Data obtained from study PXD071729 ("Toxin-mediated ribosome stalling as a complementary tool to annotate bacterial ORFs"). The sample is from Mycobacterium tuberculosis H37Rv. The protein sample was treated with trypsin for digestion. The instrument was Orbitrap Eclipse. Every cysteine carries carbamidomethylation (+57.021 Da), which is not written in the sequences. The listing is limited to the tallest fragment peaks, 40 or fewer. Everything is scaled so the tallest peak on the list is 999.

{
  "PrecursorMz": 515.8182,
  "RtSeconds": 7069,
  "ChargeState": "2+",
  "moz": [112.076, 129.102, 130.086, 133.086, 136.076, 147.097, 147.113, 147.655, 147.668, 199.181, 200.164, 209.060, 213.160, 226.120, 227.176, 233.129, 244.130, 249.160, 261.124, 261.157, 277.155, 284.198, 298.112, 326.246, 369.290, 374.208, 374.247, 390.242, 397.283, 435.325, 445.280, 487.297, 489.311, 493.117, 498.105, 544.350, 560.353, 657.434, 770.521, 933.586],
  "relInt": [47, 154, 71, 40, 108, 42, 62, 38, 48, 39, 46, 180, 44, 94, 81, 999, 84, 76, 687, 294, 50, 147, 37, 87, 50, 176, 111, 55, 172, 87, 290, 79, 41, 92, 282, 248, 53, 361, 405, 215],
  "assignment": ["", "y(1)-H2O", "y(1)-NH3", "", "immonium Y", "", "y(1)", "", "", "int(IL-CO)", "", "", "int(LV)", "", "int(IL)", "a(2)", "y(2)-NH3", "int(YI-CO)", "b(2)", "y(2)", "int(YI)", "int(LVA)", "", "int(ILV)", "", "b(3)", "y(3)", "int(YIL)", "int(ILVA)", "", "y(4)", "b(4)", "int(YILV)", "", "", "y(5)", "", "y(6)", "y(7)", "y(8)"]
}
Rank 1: PYILVALNK
Posterior probability: 0.99
Elemental formula: C50H83N11O12 | Monoisotopic mass: 1029.6223 Da | Error: -0.4 ppm | Share of listed intensity explained: 82% | Bonds covered: 8 of 8 | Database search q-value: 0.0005 | Protein: Elongation factor Tu (tuf, P9WNN1) | Organism: Mycobacterium tuberculosis | Observed mass: 1029.622 Da | Specificity: one end was not made by the enzyme